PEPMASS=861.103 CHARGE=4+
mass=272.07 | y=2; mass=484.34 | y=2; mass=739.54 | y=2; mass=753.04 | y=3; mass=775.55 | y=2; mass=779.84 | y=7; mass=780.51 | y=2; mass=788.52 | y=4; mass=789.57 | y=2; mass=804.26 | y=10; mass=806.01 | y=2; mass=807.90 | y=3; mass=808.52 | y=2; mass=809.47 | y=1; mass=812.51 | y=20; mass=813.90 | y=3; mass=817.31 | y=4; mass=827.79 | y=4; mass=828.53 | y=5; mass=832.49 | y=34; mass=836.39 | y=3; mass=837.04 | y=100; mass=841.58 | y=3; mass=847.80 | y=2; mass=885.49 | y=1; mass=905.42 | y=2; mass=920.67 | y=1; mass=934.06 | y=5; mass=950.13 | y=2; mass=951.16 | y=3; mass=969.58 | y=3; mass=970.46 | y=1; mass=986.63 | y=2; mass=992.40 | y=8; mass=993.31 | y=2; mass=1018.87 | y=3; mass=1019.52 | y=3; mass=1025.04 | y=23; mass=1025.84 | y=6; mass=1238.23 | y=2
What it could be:
1. LDHELS[+79.9663]LDRESEAGTGSSEHEDGEREGS[+79.9663]PR	very low, 35%
2. LDHELSLDRES[+79.9663]EAGTGSSEHEDGEREGS[+79.9663]PR	very low, 35%
3. LDHELSLDRESEAGTGSS[+79.9663]EHEDGEREGS[+79.9663]PR	very low, 5%
4. LDHELSLDRESEAGTGS[+79.9663]SEHEDGEREGS[+79.9663]PR	very low, 5%
5. something unlisted	very low, 20%
Same sequence; the site is what is uncertain.
Annotated peaks (top candidate):
ion	m/z
y2	272.07
y8++	484.34
b12++	753.04
b13++	788.52
y15-H3PO4++	806.01
y7-H3PO4	812.51
y22+++	813.90
p-H3PO4++++	837.04
y18++	969.58
y19-H2O++ or b28-H3PO4+++	1025.04
b22++	1238.23

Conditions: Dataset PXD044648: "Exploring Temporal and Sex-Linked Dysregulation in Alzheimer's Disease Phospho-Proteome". Derived from Mus musculus. Sample conditions: material: hippocampus; time: 9 months of age; extract: TiO2-enriched phosphopeptides. The enzyme used for digestion was trypsin. The mass spectrometer used was LTQ Orbitrap Elite, with CID as the fragmentation method. The fragment scans are low resolution (about ±0.5 m/z).